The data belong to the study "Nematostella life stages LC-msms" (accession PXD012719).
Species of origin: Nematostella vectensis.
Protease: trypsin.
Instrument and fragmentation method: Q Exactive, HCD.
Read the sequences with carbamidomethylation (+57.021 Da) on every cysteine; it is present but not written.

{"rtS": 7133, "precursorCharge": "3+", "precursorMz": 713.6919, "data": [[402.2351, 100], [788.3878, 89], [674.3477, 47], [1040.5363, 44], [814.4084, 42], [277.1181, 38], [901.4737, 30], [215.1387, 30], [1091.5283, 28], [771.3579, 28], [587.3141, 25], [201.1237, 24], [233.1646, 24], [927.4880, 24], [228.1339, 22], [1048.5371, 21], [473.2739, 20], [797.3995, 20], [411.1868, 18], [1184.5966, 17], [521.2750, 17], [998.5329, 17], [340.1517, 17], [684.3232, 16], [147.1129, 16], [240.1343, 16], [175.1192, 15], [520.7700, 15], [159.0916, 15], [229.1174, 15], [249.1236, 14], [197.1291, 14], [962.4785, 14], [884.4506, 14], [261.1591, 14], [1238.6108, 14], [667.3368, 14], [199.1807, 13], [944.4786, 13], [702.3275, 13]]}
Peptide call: EKTDDLLFEFLNSNAPSAK (99%)
Elemental formula: C95H147N23O33
Calculated monoisotopic mass: 2138.0532 Da
From protein: Uncharacterized protein (NEMVEDRAFT_v1g239710, A7RP50)
Residues: 94-112
Organism: Nematostella vectensis
Residues the ladder does not order: E1-L6, L7-F8, P16-A18
Peak labels: y1 (147.1129) | y4 (402.2351) | y5 (473.2739) | y6 (587.3141) | y7 (674.3477) | y8 (788.3878) | y9 (901.4737) | y10 (1048.5371) | b6 (702.3275) | b8 (962.4785) | b9 (1091.5283) | b10 (1238.6108) | y2-NH3 (201.1237) | y5-H2O²⁺ (228.1339) | y8-NH3 (771.3579) | y9-NH3 (884.4506) | b2-H2O (240.1343) | b6-H2O (684.3232) | b7-H2O (797.3995) | b8-H2O (944.4786) | b11-H2O²⁺ (667.3368) | DL internal (229.1174) | LF-CO internal (233.1646) | FE-CO internal (249.1236) | LF internal (261.1591) | FE internal (277.1181)